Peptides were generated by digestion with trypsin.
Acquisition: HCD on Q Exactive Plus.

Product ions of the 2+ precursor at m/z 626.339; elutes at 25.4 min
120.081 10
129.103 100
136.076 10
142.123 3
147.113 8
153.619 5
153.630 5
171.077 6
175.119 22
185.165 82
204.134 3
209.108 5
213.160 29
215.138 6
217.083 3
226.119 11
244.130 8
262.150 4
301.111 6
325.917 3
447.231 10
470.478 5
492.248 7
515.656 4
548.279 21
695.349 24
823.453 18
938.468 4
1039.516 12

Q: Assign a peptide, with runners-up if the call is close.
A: VITDKFTGQSR
Assignment confidence: 99%

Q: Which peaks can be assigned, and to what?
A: F immonium = 120.08, y1 = 175.12, a2 = 185.17, b2 = 213.16, int. IT = 215.14, int. TD = 217.08, int. DK = 244.13, y2 = 262.15, y4 = 447.23, int. TDKF = 492.25, y5 = 548.28, y6 = 695.35, y8 = 938.47, y9 = 1039.52

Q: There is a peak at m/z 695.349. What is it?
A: That's y6 at m/z 695.349, in other words the last 6 residues (FTGQSR), charge 1+.

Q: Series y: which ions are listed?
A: y1, y2, y4, y5, y6, y8 and y9.

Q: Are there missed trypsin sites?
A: 1, C-terminal to K5.

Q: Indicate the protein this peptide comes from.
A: RNA-binding protein (rbpA, B3U4S4, Nitrospira defluvii), residues 34 to 44.